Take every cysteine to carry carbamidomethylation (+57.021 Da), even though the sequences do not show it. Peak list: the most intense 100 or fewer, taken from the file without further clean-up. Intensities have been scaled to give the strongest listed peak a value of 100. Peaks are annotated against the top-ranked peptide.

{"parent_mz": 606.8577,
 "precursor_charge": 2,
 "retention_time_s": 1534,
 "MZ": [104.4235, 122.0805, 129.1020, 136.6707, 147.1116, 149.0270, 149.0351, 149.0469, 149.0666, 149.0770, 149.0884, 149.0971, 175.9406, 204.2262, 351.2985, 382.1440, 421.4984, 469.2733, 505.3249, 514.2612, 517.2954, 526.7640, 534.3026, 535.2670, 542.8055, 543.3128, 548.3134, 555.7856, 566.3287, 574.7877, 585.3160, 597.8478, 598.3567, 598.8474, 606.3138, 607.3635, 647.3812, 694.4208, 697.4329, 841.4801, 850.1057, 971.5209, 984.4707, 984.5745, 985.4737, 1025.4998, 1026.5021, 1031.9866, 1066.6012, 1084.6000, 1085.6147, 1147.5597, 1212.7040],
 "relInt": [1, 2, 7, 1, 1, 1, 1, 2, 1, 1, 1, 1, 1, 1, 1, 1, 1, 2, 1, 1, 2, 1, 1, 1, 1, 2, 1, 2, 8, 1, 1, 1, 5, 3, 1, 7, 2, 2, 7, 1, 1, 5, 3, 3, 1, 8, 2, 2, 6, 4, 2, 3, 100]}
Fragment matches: 129.1020 = y1-H2O; 147.1116 = y1; 469.2733 = y4; 542.8055 = y9++; 566.3287 = y5; 597.8478 = prec-H2O++; 647.3812 = b5; 694.4208 = y6; 841.4801 = b7; 971.5209 = y8; 1066.6012 = b9; 1084.6000 = y9; 1212.7040 = prec
Likeliest peptide: KLNYKPPPQK
Chance of being right: 99%
Precursor mass error: -1.5 ppm; Explained intensity: 65%; Bond coverage: 7 of 9; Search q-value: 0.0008; Taxon: Homo sapiens; Residues the ladder does not order: N3-Y4, P8-Q9
Another precursor seems to contribute: KTSTVPPSLRK (2+, m/z 607.37): 517.2954 = b5; 697.4329 = y6; 984.5745 = y9; 1085.6147 = y10

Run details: The biological material was derived from Homo sapiens. Sample conditions: strain: Jurkat; material: cells; health: T-cell acute lymphoblastic leukemia; treatment: lysis with sodium deoxycholate; dose: 0.25% (w/v); extract: HLA class I immunoprecipitation (W6/32); fraction: pooled odd fractions. Protease digestion: not performed. The data come from Orbitrap Fusion Lumos.